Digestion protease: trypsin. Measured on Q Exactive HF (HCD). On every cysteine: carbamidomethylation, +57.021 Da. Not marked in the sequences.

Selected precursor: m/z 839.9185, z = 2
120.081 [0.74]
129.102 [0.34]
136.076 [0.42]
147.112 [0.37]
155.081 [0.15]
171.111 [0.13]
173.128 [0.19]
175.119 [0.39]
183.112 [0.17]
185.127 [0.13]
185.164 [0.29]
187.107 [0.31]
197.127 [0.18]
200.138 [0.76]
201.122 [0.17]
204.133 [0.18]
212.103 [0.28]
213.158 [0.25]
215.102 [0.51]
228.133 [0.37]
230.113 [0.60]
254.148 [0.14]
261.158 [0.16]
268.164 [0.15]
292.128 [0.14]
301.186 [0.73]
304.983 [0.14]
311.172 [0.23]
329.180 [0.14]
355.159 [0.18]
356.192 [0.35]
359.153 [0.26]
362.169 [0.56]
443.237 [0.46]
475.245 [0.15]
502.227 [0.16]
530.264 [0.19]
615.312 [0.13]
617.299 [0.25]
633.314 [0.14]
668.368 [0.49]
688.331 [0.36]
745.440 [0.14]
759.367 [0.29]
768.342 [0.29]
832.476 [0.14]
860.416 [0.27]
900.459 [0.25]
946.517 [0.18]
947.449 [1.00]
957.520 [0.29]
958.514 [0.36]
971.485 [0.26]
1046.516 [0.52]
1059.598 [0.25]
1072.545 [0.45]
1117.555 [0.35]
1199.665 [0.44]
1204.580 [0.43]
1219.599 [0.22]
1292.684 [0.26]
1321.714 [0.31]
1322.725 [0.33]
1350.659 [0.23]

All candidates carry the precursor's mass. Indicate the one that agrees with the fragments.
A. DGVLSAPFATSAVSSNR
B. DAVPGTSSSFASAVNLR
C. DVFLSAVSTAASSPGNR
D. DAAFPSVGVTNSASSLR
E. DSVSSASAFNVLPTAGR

Result: C, DVFLSAVSTAASSPGNR. Tally of matched b and y ions: 3 for A, 1 for B, 14 for C, 3 for D and 1 for E.

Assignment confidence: very high, 99%
Ion assignments:
y1 +R	175.119
y4 +PGN	443.237
y5 +S	530.264
y6 +S	617.299
y7 +A	688.331
y8 +A	759.367
y9 +T	860.416
y10 +S	947.449
y11 +V	1046.516
y12 +A	1117.555
y13 +S	1204.580
b2 +DV	215.102
b3 +F	362.169
b4 +L	475.245
b6 +SA	633.314
b6-H2O	615.312
a2	187.107
internal AAS-H2O	212.103
internal AAS	230.113
immonium F	120.081